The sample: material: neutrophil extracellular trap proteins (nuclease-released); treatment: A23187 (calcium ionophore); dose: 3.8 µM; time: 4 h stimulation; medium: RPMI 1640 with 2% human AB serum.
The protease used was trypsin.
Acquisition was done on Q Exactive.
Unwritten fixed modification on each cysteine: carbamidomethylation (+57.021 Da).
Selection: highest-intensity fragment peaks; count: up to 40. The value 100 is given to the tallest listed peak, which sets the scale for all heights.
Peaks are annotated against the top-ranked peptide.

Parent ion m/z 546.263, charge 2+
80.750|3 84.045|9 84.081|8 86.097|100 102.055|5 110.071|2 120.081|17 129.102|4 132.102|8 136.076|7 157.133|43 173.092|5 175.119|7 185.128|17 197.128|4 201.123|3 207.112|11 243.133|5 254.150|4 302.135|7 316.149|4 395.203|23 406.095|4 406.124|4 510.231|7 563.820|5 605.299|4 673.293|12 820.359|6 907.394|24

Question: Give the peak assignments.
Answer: {"86.097": "immonium L/I", "120.081": "immonium F", "136.076": "immonium Y", "157.133": "a2", "175.119": "y1", "185.128": "b2", "201.123": "int LS", "254.150": "b3-H2O", "395.203": "y3", "510.231": "y4", "673.293": "y5", "820.359": "y6", "907.394": "y7"}

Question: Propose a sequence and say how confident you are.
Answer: ALSFYDGYR
Match confidence: near certain, 99%
Close rivals: none in contention

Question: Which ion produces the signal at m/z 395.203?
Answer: The m/z 395.203 peak is y3, meaning the last 3 residues (GYR), charge 1+.